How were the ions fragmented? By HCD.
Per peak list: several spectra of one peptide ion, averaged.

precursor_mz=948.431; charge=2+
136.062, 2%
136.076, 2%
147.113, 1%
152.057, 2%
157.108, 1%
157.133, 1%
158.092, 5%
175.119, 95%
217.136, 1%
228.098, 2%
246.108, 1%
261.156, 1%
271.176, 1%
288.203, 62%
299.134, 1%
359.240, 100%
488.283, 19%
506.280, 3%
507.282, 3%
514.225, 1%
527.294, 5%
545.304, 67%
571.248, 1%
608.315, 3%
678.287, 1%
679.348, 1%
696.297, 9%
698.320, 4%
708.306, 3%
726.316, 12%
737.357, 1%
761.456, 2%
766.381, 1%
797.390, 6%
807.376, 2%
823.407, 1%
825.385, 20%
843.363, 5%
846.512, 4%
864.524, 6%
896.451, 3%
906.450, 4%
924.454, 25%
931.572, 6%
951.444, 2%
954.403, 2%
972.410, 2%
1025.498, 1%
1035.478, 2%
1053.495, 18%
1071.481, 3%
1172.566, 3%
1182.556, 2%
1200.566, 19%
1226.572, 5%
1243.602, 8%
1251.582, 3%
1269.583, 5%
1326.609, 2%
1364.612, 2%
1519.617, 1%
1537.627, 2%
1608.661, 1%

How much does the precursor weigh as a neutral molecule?
In daltons, 1894.847, from (m/z − 1.00728) × 2.

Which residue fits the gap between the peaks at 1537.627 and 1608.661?
Peak-to-peak difference 71.034; matches alanine (A), residue mass 71.037.

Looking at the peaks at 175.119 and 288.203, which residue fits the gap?
That is a gap of 113.084, so it matches leucine or isoleucine (L/I) (residue mass 113.084).

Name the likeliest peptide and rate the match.
TGSAGGTGHVVEFC[Trioxidation]GEAIR
Match probability: 0.99
Other candidates: none found

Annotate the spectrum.
y1 (175.12), y2 (288.20), y3 (359.24), y4 (488.28), y5 (545.30), y6 (696.30), y7 (843.36), y8 (972.41), y9 (1071.48), b3 (246.11), b9 (726.32), b10 (825.39), b11 (924.45), b12 (1053.50), b13 (1200.57), b16 (1537.63), b17 (1608.66), y1-H2O (157.11), y1-NH3 (158.09), y2-NH3 (271.18), y5-H2O (527.29), y6-H2O (678.29), y8-H2O (954.40), b3-H2O (228.10), b4-H2O (299.13), b7-H2O (514.23), b8-H2O (571.25), b9-H2O (708.31), b10-H2O (807.38), b11-H2O (906.45), b12-H2O (1035.48), b13-H2O (1182.56), b16-H2O (1519.62), a9 (698.32), a10 (797.39), a11 (896.45), a12 (1025.50), a13 (1172.57)

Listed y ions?
y1, y2, y3, y4, y5, y6, y7, y8 and y9.

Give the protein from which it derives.
3-isopropylmalate dehydratase large subunit (leuC, P0A6A6), residues 191 to 209.

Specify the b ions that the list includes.
b3, b9, b10, b11, b12, b13, b16 and b17.